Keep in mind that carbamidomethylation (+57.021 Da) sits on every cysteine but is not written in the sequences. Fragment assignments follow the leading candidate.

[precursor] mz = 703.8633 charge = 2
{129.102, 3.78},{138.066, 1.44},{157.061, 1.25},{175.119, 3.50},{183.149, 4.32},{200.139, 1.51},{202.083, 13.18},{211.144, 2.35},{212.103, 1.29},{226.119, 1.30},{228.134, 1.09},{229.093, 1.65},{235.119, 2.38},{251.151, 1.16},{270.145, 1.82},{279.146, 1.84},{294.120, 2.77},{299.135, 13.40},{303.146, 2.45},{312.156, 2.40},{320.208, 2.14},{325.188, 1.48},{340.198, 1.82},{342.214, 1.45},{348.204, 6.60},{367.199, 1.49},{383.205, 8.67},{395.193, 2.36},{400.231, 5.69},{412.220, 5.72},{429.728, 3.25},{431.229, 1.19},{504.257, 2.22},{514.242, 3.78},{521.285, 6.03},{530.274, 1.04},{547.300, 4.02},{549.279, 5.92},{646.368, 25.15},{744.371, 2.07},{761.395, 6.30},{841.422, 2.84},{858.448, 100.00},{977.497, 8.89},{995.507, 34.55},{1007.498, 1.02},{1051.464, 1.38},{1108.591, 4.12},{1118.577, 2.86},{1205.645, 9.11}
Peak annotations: 175.119 is y1; 400.231 is y4; 547.300 is y5; 646.368 is y6; 761.395 is y7; 858.448 is y8; 429.728 is y8++; 995.507 is y9; 1108.591 is y10; 1205.645 is y11; 202.083 is b2; 299.135 is b3; 412.220 is b4; 549.279 is b5; 1007.498 is b9; 504.257 is b9++; 383.205 is y4-NH3; 530.274 is y5-NH3; 744.371 is y7-NH3; 841.422 is y8-NH3; 977.497 is y9-H2O; 395.193 is b4-NH3; 521.285 is a5; 183.149 is internal-PL-CO; 211.144 is internal-PL; 212.103 is internal-NP; 226.119 is internal-PGA; 235.119 is internal-HP; 251.151 is internal-LH; 312.156 is internal-PDV; 325.188 is internal-NPL; 348.204 is internal-PLH
Matches: {"SNPLHPDVFPGAR": "near certain, 99%"}
PTMs: none
Molecular formula: C63H95N19O18
Monoisotopic mass: 1405.7102 Da
Precursor mass error: +1.3 ppm
Observed mass: 1405.712 Da
Specificity: one end was not made by the enzyme
Stretches of unproven order: S1-N2, P10-A12

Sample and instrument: Sample organism: Caenorhabditis elegans. The proteins underwent chymotrypsin digestion.